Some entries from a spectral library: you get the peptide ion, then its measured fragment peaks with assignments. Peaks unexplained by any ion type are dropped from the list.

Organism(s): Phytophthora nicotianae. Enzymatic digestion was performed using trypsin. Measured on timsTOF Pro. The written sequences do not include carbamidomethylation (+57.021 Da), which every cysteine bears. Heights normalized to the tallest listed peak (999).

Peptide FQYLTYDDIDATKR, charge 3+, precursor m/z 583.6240
259.110 30 b2-NH3+
276.135 91 b2+
352.211 14 y6++
404.261 21 y3+
411.200 11 a3+
439.198 47 b3+
467.239 39 y8++
475.298 92 y4+
495.174 48 int. TYDD
548.770 53 y9++
552.284 25 b4+
590.321 311 y5+
635.322 27 b5-H2O+
653.329 32 b5+
703.408 119 y6+
818.438 105 y7+
915.457 17 y8-H2O+
933.471 359 y8+
1046.455 28 b8+
1078.518 12 y9-H2O+
1096.530 94 y9+
1197.583 812 y10+
1293.655 27 y11-NH3+
1310.677 453 y11+
1455.722 88 y12-H2O+
1473.728 999 y12+
1584.756 295 y13-NH3+
1601.780 145 y13+
Confidence: 0.99

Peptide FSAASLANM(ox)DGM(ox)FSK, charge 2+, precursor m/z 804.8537
288.135 85 b3-H2O+
381.213 48 y3+
446.206 207 b5-H2O+
464.214 376 b5+
559.288 294 b6-H2O+
564.738 55 y10-NH3++
577.305 285 b6+
585.272 135 y5+
897.378 100 y8-CH4SO+
961.382 824 y8+
1032.418 999 y9+
1145.499 274 y10+
1228.495 76 b12+
1232.536 979 y11+
1303.585 150 y12+
1374.595 407 y13+
1462.612 69 b14+
Confidence: 0.99

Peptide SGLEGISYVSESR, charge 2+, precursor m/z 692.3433
258.142 13 b3+
300.156 31 int. GLE
369.184 18 b4-H2O+
391.196 55 y3+
416.218 21 a5+
444.213 60 b5+
478.229 113 y4+
529.298 56 a6+
539.284 35 b6-H2O+
557.295 116 b6+
563.768 20 y10++
577.299 150 y5+
616.330 23 a7+
620.312 10 y11++
639.821 21 y12-H2O++
644.315 31 b7+
648.826 25 y12++
740.365 268 y6+
807.391 48 b8+
827.393 999 y7+
906.453 35 b9+
940.481 207 y8+
979.486 25 y9-H2O+
997.498 568 y9+
1108.537 28 y10-H2O+
1126.540 243 y10+
1296.635 12 y12+
1383.676 368 parent+
Confidence: 0.99

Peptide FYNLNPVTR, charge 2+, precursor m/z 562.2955
278.112 31 int. YN
283.146 47 a2+
311.136 105 b2+
391.197 24 int. YNL
455.261 30 y4-NH3+
472.293 218 y4+
586.332 458 y5+
635.276 74 b5-NH3+
699.415 229 y6+
796.435 89 y7-NH3+
813.462 999 y7+
959.499 68 y8-NH3+
976.535 52 y8+
Confidence: 0.90